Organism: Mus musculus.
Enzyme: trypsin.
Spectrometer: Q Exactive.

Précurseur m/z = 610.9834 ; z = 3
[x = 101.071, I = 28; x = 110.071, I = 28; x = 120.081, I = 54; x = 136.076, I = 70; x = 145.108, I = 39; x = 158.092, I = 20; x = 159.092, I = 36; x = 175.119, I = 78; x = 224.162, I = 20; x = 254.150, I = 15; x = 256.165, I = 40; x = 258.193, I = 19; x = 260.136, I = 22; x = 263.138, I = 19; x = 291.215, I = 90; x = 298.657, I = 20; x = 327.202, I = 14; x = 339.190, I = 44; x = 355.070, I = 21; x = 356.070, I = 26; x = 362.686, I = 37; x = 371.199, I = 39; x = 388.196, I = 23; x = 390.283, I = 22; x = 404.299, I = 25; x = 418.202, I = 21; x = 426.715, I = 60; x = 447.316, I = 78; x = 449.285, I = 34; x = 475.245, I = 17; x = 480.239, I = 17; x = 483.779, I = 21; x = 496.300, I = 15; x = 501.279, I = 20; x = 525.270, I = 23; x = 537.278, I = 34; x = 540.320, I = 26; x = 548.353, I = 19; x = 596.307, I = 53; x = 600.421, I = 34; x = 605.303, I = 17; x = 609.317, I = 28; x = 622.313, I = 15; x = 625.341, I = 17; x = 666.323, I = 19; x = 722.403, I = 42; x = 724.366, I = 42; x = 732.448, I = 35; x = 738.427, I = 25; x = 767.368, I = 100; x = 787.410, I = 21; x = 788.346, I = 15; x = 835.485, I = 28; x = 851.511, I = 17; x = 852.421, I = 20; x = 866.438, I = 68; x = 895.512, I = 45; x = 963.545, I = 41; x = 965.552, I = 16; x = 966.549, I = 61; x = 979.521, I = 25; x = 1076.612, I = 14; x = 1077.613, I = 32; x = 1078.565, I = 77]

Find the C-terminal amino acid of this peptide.
Arginine, written R.

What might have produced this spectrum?
#1 (+144.10)-GHWAQQLVTEFQSR: 99%

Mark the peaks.
175.119 [y1], 537.278 [y4], 666.323 [y5], 767.368 [y6], 866.438 [y7], 979.521 [y8], 339.190 [b2], 525.270 [b3], 263.138 [b3^2+], 596.307 [b4], 298.657 [b4^2+], 724.366 [b5], 362.686 [b5^2+], 852.421 [b6], 426.715 [b6^2+], 158.092 [y1-NH3], 260.136 [y4-H2O^2+], 609.317 [y10-H2O^2+], 418.202 [b6-NH3^2+], 605.303 [precursor-NH3^3+], 101.071 [immonium Q], 110.071 [immonium H], 120.081 [immonium F], 159.092 [immonium W], 145.108 [tag ion]